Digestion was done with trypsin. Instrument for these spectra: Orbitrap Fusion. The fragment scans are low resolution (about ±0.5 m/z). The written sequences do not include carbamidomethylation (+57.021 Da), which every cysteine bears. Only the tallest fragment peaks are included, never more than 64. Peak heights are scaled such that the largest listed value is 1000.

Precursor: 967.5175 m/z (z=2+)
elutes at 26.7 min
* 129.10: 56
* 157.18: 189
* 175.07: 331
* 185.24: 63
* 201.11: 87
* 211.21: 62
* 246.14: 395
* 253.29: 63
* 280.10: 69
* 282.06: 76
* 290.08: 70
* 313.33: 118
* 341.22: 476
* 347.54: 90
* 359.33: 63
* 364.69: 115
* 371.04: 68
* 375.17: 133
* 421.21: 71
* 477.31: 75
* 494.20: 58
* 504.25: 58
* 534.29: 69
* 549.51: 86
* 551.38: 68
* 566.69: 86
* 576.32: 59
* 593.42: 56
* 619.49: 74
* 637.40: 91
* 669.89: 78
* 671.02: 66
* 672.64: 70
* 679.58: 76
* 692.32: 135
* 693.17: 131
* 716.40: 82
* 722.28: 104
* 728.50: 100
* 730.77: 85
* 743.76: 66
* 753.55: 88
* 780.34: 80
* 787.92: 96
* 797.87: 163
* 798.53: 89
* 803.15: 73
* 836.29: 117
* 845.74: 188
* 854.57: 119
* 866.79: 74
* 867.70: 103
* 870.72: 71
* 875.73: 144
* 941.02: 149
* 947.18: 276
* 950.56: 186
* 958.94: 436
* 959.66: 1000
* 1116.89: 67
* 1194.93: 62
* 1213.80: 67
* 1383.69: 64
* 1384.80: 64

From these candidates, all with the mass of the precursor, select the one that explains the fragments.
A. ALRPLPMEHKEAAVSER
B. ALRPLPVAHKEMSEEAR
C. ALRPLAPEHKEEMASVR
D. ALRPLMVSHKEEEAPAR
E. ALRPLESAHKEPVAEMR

The answer is B.

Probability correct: 99%
Peak labels: {"175.07": "y1 +R", "246.14": "y2 +A", "375.17": "y3 +E", "504.25": "y4 +E", "722.28": "y6 +MS", "1383.69": "y12", "692.32": "y12 2+", "797.87": "y14 2+ +PL", "875.73": "y15 2+ +R", "185.24": "b2 +AL", "341.22": "b3 +R", "551.38": "b5 +PL", "780.34": "b14 2+", "421.21": "b4-NH3", "534.29": "b5-NH3", "313.33": "a3", "157.18": "a2 or y1-H2O", "958.94": "parent-H2O 2+", "1384.80": "y12 iso1"}